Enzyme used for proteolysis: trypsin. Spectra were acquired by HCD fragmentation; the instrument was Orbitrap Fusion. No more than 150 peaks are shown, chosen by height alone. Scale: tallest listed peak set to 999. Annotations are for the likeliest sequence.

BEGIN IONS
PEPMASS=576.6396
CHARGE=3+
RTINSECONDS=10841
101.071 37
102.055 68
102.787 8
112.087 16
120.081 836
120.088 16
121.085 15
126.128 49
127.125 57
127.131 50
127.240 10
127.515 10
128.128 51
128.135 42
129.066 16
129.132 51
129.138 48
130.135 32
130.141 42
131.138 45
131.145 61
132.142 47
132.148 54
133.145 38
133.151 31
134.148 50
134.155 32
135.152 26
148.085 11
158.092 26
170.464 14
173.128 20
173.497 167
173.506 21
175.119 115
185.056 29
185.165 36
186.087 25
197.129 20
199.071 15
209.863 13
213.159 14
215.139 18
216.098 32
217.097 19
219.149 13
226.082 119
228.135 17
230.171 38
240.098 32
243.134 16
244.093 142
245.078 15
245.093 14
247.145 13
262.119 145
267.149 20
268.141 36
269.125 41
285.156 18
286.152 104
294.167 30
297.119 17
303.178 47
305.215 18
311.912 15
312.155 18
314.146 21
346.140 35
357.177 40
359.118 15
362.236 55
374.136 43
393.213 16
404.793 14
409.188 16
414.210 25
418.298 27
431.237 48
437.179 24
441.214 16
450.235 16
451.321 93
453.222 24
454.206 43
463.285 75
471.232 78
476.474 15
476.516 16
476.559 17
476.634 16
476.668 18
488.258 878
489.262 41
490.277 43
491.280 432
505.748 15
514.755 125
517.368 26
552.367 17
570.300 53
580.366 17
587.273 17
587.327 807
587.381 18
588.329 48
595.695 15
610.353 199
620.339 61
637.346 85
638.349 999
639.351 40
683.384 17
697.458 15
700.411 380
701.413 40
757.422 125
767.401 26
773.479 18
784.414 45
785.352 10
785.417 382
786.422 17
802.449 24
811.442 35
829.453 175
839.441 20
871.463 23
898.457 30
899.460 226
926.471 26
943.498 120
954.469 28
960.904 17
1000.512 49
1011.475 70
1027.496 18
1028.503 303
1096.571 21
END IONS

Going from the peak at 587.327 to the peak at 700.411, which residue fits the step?
Delta = 113.084; match: leucine or isoleucine (L/I) (residue mass 113.084).

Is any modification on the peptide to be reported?
Yes, the peptide bears a TMTpro tag on the N-terminus.

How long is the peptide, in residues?
Residues: 12.

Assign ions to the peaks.
- y1 +R, 175.119
- y2 +Q, 303.178
- y3 +Q, 431.237
- y4 +G, 488.258
- y5 +V, 587.327
- y5^2, 294.167
- y6 +L, 700.411
- y7 +E, 829.453
- y8 +N, 943.498
- b1 +(+304.21)-G, 362.236
- b2 +E, 491.280
- b3 +F, 638.349
- b4 +F, 785.417
- b5 +N, 899.460
- b6 +E, 1028.503
- y1-NH3, 158.092
- y2-NH3, 286.152
- y3-NH3, 414.210
- y4-NH3, 471.232
- y5-NH3, 570.300
- y6-NH3, 683.384
- y7-H2O, 811.442
- y8-NH3, 926.471
- b3-H2O, 620.339
- b4-H2O, 767.401
- b6-NH3, 1011.475
- a2, 463.285
- a3, 610.353
- a4, 757.422
- a5, 871.463
- a6, 1000.512
- int LV-CO, 185.165
- int GQ, 186.087
- int LV, 213.159
- int EL-CO, 215.139
- int NE-CO, 216.098
- int NE-H2O, 226.082
- int EL, 243.134
- int NE, 244.093
- int FN, 262.119
- int VGQ, 285.156
- int GQQ, 314.146
- int NEL, 357.177
- int FFN, 409.188
- Imm-Q, 101.071
- Imm-E, 102.055
- Imm-R-NH3, 112.087
- Imm-F, 120.081
- intact tag, 305.215
- reporter, 126.128
- reporter, 127.125
- reporter, 127.131
- reporter, 128.128
- reporter, 128.135
- reporter, 129.132
- reporter, 129.138
- reporter, 130.135
- reporter, 130.141
- reporter, 131.138
- reporter, 131.145
- reporter, 132.142
- reporter, 132.148
- reporter, 133.145
- reporter, 133.151
- reporter, 134.148
- reporter, 134.155
- reporter, 135.152
- Imm-F isotope, 121.085
- y4 isotope, 489.262
- y5 isotope, 588.329
- b3 isotope, 639.351
- y6 isotope, 701.413
- b4 isotope, 786.422

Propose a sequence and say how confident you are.
(+304.21)-GEFFNELVGQQR
Estimated confidence: high

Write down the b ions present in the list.
b1, b2, b3, b4, b5 and b6.